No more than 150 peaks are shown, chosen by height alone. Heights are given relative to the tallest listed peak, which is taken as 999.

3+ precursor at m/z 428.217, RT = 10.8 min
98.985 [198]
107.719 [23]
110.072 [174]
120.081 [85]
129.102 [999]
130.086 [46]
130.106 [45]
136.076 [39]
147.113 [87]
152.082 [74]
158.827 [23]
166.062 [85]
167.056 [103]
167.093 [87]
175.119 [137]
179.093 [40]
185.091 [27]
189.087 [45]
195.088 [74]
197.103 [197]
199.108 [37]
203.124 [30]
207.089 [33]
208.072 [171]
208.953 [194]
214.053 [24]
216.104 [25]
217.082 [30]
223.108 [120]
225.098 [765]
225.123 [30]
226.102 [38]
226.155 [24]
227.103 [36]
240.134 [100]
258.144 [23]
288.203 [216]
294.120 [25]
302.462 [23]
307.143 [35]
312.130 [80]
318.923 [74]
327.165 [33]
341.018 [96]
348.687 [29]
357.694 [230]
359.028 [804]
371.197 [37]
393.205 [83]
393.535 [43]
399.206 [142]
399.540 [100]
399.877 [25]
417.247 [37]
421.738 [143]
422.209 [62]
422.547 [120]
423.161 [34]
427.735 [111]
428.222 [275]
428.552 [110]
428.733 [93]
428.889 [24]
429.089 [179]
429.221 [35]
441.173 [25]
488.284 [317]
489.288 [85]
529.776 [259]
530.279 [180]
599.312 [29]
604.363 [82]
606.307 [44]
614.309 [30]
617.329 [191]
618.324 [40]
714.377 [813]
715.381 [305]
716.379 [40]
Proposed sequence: SHSEKPEAELR
Probability correct: 0.99
Molecular formula: C53H87N17O20
Calculated mass: 1281.6313 Da
Matched intensity: 51%
Cleavages seen: 10 of 10
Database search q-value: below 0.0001
Protein match: Uncharacterized protein (A0A7M7TDL7)
Position in protein: 261-271
Organism: Nasonia vitripennis
Residues the ladder does not order: none
Peak labels:
714.38,y6+
225.10,b2+
488.28,y4+
715.38,y6+ isotope
529.78,y9++
357.69,y6++
288.20,y2+
197.10,a2+
617.33,y5+
530.28,y9++ isotope
110.07,H immonium
421.74,y7++
399.21,y10+++
175.12,y1+
422.55,precursor-NH3+++
399.54,y10+++ isotope
240.13,internal EK-H2O
489.29,y4+ isotope
312.13,b3+
422.21,precursor-H2O+++
189.09,internal SE-CO
716.38,y6+ 2nd isotope
226.10,b2+ isotope
199.11,internal PE-CO
417.25,y3+
227.10,internal PE
423.16,b4-H2O+
207.09,b2-H2O+
217.08,internal SE
348.69,y6-H2O++
599.31,y5-H2O+
294.12,b3-H2O+
399.88,y10+++ 2nd isotope
441.17,b4+
226.16,internal KP
258.14,internal EK

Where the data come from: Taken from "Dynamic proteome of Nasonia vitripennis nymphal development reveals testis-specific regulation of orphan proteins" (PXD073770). Sample source (organism): Nasonia vitripennis. The protease here was trypsin. Mass spectrometer: Q Exactive HF.